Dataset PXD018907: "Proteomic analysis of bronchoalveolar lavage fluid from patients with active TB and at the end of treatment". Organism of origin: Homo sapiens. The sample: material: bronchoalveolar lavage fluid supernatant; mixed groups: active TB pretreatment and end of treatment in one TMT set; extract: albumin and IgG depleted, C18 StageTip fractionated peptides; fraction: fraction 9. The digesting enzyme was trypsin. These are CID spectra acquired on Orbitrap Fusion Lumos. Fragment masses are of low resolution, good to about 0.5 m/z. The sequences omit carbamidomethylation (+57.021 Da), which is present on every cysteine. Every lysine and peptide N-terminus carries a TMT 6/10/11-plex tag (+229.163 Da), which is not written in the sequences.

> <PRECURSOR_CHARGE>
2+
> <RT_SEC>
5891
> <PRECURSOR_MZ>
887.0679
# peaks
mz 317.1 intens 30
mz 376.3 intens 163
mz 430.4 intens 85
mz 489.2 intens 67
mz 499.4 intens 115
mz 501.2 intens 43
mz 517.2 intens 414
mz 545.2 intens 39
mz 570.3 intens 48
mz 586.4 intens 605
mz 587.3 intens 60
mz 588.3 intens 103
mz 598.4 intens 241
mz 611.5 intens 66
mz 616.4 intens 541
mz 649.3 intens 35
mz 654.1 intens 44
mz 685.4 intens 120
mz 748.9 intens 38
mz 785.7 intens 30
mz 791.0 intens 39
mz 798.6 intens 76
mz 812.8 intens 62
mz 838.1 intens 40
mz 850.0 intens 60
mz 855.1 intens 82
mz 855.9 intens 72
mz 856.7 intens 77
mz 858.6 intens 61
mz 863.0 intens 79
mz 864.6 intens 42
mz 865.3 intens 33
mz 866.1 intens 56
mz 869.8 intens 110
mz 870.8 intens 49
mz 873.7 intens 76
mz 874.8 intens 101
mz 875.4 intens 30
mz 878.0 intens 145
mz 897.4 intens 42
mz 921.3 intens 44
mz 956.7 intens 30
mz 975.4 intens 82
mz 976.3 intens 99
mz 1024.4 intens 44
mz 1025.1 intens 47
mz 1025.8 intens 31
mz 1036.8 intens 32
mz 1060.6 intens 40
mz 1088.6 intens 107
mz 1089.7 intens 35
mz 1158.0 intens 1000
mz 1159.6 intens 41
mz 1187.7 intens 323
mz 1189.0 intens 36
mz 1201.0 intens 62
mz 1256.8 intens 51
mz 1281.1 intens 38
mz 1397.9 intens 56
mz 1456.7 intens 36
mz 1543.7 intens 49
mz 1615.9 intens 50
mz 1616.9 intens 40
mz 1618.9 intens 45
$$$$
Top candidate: SLSVPYVIVPLK, almost certain
Modifications: only the fixed ones | Molecular formula: C80[13C]8H147N15[15N]2O20 | Share of listed intensity explained: 65% | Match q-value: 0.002 | Protein's organism: Homo sapiens | Precursor neutral mass: 1772.121 Da | Residues the ladder does not order: P5-V7, P10-L11
Fragment ions: b1 at 317.1, y1 at 376.3, b2 at 430.4, b3-H2O at 499.4, b3 at 517.2, y3 at 586.4, y3 isotope at 587.3, a4 at 588.3, b4-H2O at 598.4, b4 at 616.4, y4 at 685.4, y5 at 798.6, precursor-H2O²⁺ at 878.0, b7 at 975.4, b8 at 1088.6, b8 isotope at 1089.7, y8 at 1158.0, b9 at 1187.7, b11 at 1397.9